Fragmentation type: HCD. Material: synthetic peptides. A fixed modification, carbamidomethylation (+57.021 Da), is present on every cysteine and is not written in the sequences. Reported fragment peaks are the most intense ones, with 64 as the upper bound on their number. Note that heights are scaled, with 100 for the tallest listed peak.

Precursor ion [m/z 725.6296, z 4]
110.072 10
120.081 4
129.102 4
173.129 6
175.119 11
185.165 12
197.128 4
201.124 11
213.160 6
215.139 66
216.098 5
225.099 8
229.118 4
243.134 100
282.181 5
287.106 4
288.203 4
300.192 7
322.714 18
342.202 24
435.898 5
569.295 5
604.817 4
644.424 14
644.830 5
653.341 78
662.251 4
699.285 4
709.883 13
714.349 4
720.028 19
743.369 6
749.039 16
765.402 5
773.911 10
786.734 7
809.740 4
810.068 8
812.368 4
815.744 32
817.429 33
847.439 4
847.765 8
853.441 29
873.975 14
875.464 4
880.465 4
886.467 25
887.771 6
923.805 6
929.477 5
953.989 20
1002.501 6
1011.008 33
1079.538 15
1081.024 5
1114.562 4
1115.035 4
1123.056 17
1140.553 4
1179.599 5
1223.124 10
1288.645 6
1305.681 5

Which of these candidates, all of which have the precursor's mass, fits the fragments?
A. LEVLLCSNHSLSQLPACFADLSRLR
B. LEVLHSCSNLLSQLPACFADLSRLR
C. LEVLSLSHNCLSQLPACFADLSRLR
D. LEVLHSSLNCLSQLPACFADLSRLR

Answer: C

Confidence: secure, 99%
What each peak is: 175.119 (y1); 288.203 (y2); 644.424 (y5); 322.714 (y5++); 569.295 (y9++); 604.817 (y10++); 1305.681 (y11); 653.341 (y11++); 435.898 (y11+++); 709.883 (y12++); 773.911 (y13++); 817.429 (y14++); 873.975 (y15++); 953.989 (y16++); 1011.008 (y17++); 1079.538 (y18++); 720.028 (y18+++); 1123.056 (y19++); 749.039 (y19+++); 1179.599 (y20++); 786.734 (y20+++); 1223.124 (y21++); 815.744 (y21+++); 853.441 (y22+++); 886.467 (y23+++); 929.477 (y24+++); 243.134 (b2); 342.202 (b3); 1288.645 (y11-NH3); 644.830 (y11-NH3++); 765.402 (y13-NH3++); 1002.501 (y17-NH3++); 215.139 (a2); 173.129 (internal-LS-CO); 185.165 (internal-VL-CO); 201.124 (internal-LS); 213.160 (internal-VL); 216.098 (internal-SQ); 225.099 (internal-SH); 229.118 (internal-EV); 282.181 (internal-LPA); 300.192 (internal-VLS); 110.072 (immonium H); 120.081 (immonium F)